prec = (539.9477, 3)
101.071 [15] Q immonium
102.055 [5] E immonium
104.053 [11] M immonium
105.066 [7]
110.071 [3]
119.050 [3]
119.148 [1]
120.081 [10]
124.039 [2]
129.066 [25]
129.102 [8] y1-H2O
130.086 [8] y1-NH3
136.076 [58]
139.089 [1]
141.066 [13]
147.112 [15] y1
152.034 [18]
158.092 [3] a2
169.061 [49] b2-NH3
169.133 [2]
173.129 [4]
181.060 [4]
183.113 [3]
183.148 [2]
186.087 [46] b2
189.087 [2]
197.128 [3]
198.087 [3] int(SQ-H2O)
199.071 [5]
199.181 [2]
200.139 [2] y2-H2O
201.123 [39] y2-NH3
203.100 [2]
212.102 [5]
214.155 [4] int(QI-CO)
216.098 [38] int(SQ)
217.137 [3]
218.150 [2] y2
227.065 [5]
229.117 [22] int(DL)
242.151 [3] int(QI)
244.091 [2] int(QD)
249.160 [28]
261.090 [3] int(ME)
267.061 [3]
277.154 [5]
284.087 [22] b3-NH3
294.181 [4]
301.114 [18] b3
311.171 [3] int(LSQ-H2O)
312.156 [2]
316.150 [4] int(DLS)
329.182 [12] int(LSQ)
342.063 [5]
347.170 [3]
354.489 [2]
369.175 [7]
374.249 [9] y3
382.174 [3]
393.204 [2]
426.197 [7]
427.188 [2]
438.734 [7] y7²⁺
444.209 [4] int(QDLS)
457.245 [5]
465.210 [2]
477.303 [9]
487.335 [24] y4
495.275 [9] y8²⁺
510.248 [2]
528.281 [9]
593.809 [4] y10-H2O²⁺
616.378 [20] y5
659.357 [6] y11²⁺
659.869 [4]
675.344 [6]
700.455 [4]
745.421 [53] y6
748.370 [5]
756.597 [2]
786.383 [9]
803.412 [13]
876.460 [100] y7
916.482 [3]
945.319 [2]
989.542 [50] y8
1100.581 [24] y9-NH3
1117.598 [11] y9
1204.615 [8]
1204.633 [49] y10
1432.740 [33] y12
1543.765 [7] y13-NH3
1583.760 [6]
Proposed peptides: {"GQDLSQIMEEIRAK": "confident, 99%"}
PTMs: none | Chemical formula: C67H116N20O24S | Monoisotopic mass: 1616.8192 Da | Precursor error: +1.3 ppm | Intensity explained: 68% | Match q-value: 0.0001 | Neutral mass: 1616.821 Da

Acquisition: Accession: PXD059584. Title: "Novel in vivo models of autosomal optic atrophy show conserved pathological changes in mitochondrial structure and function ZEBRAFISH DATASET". Organism of origin: Danio rerio. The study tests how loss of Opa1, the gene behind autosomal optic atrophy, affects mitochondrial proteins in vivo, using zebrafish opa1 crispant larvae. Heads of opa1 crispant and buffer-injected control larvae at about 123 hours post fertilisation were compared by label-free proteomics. Sample conditions: material: larval heads. Proteins were cut into peptides with trypsin. Instrument used: Q Exactive. Note that fragments of known charge are reported as if singly charged.